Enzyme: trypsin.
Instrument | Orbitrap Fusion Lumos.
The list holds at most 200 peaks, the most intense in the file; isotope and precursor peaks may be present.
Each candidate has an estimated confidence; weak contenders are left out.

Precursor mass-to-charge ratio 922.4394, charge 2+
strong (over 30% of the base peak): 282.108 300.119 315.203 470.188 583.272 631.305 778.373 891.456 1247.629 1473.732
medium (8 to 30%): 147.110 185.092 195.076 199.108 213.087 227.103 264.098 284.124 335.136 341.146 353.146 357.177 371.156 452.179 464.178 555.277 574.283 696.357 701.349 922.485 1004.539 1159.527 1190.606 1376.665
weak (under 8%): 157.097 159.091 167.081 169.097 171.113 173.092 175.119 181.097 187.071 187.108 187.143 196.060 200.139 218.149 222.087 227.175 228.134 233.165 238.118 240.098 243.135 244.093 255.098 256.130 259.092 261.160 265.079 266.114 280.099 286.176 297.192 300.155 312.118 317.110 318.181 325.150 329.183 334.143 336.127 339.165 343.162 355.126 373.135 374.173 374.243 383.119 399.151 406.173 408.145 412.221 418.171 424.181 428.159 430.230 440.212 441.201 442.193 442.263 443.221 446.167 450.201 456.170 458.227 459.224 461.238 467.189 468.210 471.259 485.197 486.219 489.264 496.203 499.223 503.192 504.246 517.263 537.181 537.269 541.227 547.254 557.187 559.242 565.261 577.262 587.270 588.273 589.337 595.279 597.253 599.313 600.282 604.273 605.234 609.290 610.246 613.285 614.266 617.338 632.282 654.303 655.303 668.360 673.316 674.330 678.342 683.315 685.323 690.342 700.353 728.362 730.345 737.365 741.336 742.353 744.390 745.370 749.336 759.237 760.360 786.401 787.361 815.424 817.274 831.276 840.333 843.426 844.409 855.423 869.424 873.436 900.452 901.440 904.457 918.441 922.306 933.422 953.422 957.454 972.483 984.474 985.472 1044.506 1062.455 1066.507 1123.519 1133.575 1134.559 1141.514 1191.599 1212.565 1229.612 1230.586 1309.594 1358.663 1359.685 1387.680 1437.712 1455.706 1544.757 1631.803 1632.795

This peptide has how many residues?
Number of residues: 19.

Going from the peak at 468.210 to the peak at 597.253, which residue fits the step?
Difference 129.043, in line with glutamate (E) (residue mass 129.043).

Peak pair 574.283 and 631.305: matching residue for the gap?
gap=57.022; residue=glycine (G); residue mass=57.021

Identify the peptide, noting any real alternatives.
{"DPSAPEGGEIIFGGSDPAK": "99%"}

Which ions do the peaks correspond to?
int. AP at 169.097 | a2+ at 185.092 | int. EG at 187.071 | b2-H2O+ at 195.076 | int. PE-CO at 199.108 | y2-H2O+ at 200.139 | b2+ at 213.087 | y2+ at 218.149 | int. PE at 227.103 | int. II at 227.175 | int. IF-CO at 233.165 | int. PSA-H2O at 238.118 | int. EI at 243.135 | int. EGG at 244.093 | int. PSA at 256.130 | int. IF at 261.160 | int. PEG-H2O at 266.114 | b3-H2O+ at 282.108 | int. PEG at 284.124 | y3-H2O+ at 297.192 | b3+ at 300.119 | int. GEI at 300.155 | y3+ at 315.203 | int. GGSD at 317.110 | int. IFG at 318.181 | int. PEGG at 341.146 | a4+ at 343.162 | b4-H2O+ at 353.146 | int. GGEI at 357.177 | b4+ at 371.156 | int. EGGE at 373.135 | int. IIF at 374.243 | y4-H2O+ at 412.221 | y4+ at 430.230 | a5+ at 440.212 | b5-H2O+ at 450.201 | b5+ at 468.210 | int. PEGGE at 470.188 | y5+ at 517.263 | y6+ at 574.283 | int. PEGGEI at 583.272 | b6+ at 597.253 | y7+ at 631.305 | y15-H2O++ at 728.362 | y15++ at 737.365 | y8-H2O+ at 760.360 | y8+ at 778.373 | b9+ at 840.333 | y9+ at 891.456 | b10+ at 953.422 | y10+ at 1004.539 | b11+ at 1066.507 | y11+ at 1133.575 | y12+ at 1190.606 | y12+ M+1 at 1191.599 | y13-H2O+ at 1229.612 | y13+ at 1247.629 | b14-H2O+ at 1309.594 | y14-H2O+ at 1358.663 | y14+ at 1376.665 | y15-H2O+ at 1455.706 | y15+ at 1473.732 | y16+ at 1544.757 | y17+ at 1631.803 | y17+ M+1 at 1632.795

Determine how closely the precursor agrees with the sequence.
Error in ppm: +0.4 (calculated m/z 922.4391).